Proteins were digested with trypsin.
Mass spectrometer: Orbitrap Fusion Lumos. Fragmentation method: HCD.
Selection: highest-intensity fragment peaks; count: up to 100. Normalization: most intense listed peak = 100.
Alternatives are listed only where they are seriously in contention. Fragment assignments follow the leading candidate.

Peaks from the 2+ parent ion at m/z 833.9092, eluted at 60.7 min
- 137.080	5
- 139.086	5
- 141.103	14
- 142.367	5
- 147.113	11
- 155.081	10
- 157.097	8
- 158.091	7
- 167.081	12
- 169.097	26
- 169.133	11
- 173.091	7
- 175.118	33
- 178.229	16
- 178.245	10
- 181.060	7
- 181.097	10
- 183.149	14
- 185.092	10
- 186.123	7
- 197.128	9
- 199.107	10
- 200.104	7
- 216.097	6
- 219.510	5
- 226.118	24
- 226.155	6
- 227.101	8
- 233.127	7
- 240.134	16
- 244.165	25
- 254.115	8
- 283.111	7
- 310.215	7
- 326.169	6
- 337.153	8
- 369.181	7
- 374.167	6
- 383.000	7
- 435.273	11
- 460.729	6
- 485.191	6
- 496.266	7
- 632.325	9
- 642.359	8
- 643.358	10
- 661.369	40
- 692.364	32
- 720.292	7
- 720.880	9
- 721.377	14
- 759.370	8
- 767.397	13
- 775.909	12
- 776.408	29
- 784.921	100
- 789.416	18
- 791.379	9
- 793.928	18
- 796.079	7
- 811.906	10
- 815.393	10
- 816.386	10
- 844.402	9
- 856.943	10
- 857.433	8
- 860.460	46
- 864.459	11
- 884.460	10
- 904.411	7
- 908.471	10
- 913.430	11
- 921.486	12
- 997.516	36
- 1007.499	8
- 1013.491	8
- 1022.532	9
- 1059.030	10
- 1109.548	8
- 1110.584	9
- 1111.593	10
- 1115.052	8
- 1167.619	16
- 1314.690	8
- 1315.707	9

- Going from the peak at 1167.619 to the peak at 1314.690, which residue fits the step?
  Delta = 147.071; match: phenylalanine (F) (residue mass 147.068).

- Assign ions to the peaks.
  175.118  y1 +R
435.273  y3 +FL
661.369  y5 +PE
789.416  y6 +Q
860.460  y7 +A
997.516  y8 +H
1110.584  y9 +L
1167.619  y10 +G
1314.690  y11 +F
186.123  b2 +KG
158.091  y1-NH3
643.358  y5-H2O
692.364  y12-H3PO4^2
720.880  y13-H3PO4^2
169.097  b2-NH3
908.471  b9-H3PO4
784.921  p-H3PO4^2
374.167  PEF internal
721.377  y13-H3PO4^2+i
1111.593  y9+i

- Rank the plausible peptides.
  1) KGS(ph)FGLHAQPEFLR (0.99)

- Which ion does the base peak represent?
  That peak, m/z 784.921, is p-H3PO4^2: the whole peptide after loss of phosphoric acid.

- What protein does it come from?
  Membrane-associated phosphatidylinositol transfer protein 3 (Pitpnm3, Q3UHE1), residues 905 to 918.